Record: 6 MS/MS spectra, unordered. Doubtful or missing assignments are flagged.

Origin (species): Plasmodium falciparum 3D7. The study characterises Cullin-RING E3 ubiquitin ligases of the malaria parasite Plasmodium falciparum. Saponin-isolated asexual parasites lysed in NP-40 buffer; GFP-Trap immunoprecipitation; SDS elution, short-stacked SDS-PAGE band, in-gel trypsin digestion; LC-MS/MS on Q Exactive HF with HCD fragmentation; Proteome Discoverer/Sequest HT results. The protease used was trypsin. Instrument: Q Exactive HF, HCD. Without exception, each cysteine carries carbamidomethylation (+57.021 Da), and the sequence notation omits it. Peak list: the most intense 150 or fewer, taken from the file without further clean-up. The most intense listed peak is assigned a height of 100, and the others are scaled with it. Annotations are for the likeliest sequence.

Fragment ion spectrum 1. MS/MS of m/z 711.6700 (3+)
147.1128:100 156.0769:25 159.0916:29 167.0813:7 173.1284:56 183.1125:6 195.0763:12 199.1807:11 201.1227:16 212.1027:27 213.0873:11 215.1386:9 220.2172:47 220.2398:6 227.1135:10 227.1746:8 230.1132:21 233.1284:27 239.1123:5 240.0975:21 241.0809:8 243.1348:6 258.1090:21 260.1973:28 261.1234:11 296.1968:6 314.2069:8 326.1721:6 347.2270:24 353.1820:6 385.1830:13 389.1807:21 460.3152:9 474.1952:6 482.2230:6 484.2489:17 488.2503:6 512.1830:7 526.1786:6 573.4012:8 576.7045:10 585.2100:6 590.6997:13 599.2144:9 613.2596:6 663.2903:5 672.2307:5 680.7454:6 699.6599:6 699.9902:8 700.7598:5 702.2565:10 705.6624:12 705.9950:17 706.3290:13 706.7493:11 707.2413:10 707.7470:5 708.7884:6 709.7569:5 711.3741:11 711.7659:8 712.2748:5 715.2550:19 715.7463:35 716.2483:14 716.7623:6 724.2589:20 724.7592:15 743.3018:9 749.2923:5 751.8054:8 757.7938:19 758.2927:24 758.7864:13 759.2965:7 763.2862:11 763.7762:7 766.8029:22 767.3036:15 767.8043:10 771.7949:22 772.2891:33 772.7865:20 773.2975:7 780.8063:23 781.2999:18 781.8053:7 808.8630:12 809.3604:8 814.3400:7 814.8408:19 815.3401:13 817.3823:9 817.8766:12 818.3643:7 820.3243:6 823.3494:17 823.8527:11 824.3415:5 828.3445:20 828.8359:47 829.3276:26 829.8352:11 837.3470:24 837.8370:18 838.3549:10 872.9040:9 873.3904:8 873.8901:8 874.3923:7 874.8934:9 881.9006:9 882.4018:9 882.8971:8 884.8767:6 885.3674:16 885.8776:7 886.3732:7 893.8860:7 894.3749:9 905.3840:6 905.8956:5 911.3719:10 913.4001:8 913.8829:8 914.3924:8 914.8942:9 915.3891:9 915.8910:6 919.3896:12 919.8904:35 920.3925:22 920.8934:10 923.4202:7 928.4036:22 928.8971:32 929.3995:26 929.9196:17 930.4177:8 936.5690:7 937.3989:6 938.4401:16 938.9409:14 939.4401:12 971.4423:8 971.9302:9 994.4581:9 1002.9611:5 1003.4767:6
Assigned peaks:
y(1) 147.1128
a(2) 230.1132
b(2)-H2O 240.0975
b(2)-NH3 241.0809
b(2) 258.1090
y(2) 260.1973
SLL-H2O internal 296.1968
SLL internal 314.2069
y(3) 347.2270
b(3)-H2O 353.1820
y(4) 460.3152
b(4)-H2O 482.2230
y(5) 573.4012
precursor-H2O+++ 705.6624
precursor-H2O+++ 13C 705.9950
precursor-H2O+++ 13C2 706.3290
y(13)-NH3++ 808.8630
y(13)-NH3++ 13C 809.3604
y(13)++ 817.3823
y(13)++ 13C 817.8766
y(14)-H2O++ 872.9040
y(14)-NH3++ 873.3904
y(14)-NH3++ 13C 873.8901
y(14)-NH3++ 13C2 874.3923
y(14)-NH3++ 13C3 874.8934
y(14)++ 881.9006
y(14)++ 13C 882.4018
y(14)++ 13C2 882.8971
y(15)-NH3++ 929.9196
y(15)-NH3++ 13C 930.4177
y(8) 936.5690
y(15)++ 938.4401
y(15)++ 13C 938.9409
y(15)++ 13C2 939.4401
y(16)-NH3++ 994.4581
y(16)++ 1002.9611
Leading candidate: QEIECQNQEYSLLLSIK, carrying a potassium ion in place of a proton (+37.956 Da) at an undetermined site
ID confidence: 90%

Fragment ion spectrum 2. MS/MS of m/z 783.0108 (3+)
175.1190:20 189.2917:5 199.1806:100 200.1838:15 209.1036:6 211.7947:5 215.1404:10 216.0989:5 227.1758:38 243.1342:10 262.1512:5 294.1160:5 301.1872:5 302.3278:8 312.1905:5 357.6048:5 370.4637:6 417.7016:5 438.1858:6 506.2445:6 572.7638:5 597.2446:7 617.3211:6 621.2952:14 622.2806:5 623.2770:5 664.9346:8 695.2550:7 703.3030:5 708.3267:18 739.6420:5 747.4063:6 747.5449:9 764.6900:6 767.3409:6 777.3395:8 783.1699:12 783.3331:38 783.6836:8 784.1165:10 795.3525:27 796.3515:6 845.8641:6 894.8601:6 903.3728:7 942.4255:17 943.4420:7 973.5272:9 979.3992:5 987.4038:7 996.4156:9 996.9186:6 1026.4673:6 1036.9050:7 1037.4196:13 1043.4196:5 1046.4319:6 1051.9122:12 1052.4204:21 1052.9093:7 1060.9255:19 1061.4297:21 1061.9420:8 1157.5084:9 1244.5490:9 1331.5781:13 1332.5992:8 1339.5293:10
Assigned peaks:
y(1) 175.1190
a(2) 199.1806
a(2) 13C 200.1838
AH internal 209.1036
LE-CO internal 215.1404
SQ internal 216.0989
b(2) 227.1758
LE internal 243.1342
y(2) 262.1512
y(6) 621.2952
b(6) 695.2550
b(13)++ 703.3030
y(7) 708.3267
precursor-NH3+++ 777.3395
y(8) 795.3525
y(8) 13C 796.3515
y(17)-NH3++ 894.8601
b(8) 903.3728
y(9) 942.4255
y(19)-H2O++ 987.4038
y(19)++ 996.4156
y(19)++ 13C 996.9186
y(20)-H2O++ 1051.9122
y(20)-NH3++ 1052.4204
y(20)++ 1060.9255
y(20)++ 13C 1061.4297
y(11) 1157.5084
y(12) 1244.5490
y(13) 1331.5781
Leading candidate: LLEGEDAHLSSSQFSSGSQSSR with a potassium ion in place of a proton (+37.956 Da); the site is not settled
ID confidence: 90%

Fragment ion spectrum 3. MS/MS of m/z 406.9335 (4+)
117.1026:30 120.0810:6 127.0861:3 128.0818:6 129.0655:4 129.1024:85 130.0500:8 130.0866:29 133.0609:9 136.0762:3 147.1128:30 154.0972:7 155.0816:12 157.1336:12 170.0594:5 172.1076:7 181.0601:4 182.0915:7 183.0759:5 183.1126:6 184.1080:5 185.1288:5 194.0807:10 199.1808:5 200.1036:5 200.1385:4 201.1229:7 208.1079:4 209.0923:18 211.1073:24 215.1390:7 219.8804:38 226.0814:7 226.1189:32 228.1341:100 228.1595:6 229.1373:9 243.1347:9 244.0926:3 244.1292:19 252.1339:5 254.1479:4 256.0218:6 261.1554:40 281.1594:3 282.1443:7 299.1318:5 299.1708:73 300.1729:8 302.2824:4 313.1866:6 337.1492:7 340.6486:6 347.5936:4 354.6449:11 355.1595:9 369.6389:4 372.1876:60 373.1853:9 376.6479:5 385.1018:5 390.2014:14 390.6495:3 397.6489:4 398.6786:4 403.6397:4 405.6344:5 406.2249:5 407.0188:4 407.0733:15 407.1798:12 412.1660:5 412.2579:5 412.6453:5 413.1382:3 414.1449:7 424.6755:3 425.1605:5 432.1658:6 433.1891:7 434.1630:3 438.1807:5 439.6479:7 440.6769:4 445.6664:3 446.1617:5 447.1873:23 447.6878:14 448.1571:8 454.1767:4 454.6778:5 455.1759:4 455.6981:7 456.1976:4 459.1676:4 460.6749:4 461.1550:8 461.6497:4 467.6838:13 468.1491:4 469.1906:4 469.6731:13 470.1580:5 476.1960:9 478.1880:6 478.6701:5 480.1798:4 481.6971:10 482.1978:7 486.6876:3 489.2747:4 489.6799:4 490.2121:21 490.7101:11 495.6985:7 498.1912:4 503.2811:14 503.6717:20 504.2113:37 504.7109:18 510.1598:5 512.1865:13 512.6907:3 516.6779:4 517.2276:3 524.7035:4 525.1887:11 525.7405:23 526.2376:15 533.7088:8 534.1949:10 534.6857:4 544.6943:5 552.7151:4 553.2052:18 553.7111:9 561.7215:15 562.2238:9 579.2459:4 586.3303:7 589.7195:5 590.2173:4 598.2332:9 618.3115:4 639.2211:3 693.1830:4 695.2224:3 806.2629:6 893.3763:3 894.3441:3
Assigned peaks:
y(1)-H2O 129.1024
y(1)-NH3 130.0866
y(1) 147.1128
a(2) 200.1385
b(2)-NH3 211.1073
b(2) 228.1341
b(2) 13C 229.1373
y(2)-NH3 244.1292
y(2) 261.1554
b(3)-H2O 281.1594
b(3)-NH3 282.1443
b(3) 299.1708
b(3) 13C 300.1729
QAL internal 313.1866
y(3)-H2O 372.1876
y(3) 390.2014
b(4) 412.2579
QALE[Cation:Ca] internal 480.1798
y(4) 503.2811
b(5) 579.2459
y(10)-H2O++ 598.2332
y(5) 618.3115
Leading candidate: VQALEEANNDLENK with a calcium ion in place of two protons (+37.947 Da); the site is not settled
ID confidence: 90%

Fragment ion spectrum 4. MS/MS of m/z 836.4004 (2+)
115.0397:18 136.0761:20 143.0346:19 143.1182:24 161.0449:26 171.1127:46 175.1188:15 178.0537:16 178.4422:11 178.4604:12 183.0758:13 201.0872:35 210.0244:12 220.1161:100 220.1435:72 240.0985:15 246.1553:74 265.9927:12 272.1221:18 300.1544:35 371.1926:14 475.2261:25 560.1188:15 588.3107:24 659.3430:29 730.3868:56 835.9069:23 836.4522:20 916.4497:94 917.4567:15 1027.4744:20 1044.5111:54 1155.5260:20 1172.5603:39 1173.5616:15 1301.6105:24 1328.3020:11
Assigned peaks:
a(2) 143.1182
b(2) 171.1127
y(1) 175.1188
AE-H2O internal 183.0758
AE internal 201.0872
y(2) 246.1553
AEA internal 272.1221
b(3) 300.1544
b(4) 371.1926
y(4) 475.2261
y(5) 588.3107
y(6) 659.3430
y(7) 730.3868
y(9) 916.4497
y(9) 13C 917.4567
y(10)-NH3 1027.4744
y(10) 1044.5111
y(11) 1172.5603
y(11) 13C 1173.5616
y(12) 1301.6105
Leading candidate: VAEAEQQGEAALNDAR
ID confidence: 99%

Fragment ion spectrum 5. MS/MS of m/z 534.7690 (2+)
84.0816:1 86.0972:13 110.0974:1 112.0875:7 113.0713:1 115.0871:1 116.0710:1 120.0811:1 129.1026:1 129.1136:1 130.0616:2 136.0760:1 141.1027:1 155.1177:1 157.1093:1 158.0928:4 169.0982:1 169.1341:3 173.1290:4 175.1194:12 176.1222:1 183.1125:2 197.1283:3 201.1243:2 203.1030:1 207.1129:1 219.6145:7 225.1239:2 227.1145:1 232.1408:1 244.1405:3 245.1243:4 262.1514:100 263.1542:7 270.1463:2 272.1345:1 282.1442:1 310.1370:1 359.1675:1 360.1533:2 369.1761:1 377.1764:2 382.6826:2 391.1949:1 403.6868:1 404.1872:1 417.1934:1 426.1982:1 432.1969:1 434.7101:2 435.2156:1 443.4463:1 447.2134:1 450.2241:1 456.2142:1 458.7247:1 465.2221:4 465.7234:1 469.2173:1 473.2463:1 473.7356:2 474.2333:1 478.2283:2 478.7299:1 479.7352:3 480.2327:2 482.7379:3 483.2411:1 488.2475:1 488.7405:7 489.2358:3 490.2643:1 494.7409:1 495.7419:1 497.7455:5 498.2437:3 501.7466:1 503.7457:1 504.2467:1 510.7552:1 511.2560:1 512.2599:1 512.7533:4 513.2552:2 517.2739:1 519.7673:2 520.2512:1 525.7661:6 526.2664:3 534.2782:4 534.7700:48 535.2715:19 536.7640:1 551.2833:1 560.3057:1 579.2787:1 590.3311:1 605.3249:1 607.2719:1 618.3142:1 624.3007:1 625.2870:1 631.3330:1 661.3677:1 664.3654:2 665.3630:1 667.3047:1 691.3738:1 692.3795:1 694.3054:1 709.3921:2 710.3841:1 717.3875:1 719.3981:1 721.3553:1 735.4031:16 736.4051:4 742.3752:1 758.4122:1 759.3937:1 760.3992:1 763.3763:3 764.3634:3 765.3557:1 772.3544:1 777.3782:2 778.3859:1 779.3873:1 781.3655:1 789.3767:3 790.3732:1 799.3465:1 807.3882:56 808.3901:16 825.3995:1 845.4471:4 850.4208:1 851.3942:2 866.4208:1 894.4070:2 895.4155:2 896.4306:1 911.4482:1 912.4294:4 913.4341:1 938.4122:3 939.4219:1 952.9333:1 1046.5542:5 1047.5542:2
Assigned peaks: no assignments
Leading candidate: no peptide assigned

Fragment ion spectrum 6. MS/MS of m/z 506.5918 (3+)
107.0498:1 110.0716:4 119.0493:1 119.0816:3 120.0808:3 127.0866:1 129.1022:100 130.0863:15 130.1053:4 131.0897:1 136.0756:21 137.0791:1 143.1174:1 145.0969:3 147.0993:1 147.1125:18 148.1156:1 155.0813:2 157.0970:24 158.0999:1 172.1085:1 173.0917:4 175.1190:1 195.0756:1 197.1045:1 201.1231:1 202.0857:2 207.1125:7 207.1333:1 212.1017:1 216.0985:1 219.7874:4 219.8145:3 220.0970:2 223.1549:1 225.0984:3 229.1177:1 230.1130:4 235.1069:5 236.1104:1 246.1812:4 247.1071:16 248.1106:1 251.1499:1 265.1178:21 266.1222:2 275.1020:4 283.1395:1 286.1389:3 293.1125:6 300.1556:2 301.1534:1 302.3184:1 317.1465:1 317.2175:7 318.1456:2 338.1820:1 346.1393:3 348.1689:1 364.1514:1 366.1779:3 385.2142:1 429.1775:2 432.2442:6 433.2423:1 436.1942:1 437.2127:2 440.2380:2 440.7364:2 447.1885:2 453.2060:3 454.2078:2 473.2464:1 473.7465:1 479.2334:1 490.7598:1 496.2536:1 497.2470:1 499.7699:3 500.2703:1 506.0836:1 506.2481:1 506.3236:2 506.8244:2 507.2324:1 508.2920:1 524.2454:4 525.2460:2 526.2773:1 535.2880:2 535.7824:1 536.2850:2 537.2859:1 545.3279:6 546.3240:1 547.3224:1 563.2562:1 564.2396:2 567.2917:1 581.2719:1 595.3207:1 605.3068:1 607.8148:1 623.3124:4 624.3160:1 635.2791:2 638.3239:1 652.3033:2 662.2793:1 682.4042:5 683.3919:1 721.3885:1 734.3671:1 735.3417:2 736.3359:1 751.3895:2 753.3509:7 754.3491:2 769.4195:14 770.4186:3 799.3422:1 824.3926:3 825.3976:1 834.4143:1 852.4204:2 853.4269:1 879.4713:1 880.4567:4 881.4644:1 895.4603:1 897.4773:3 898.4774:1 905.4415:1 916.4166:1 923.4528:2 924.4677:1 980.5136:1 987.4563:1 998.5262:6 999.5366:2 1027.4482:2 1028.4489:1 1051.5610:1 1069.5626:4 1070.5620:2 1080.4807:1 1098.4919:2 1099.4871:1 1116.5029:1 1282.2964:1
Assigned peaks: no assignments
Leading candidate: none found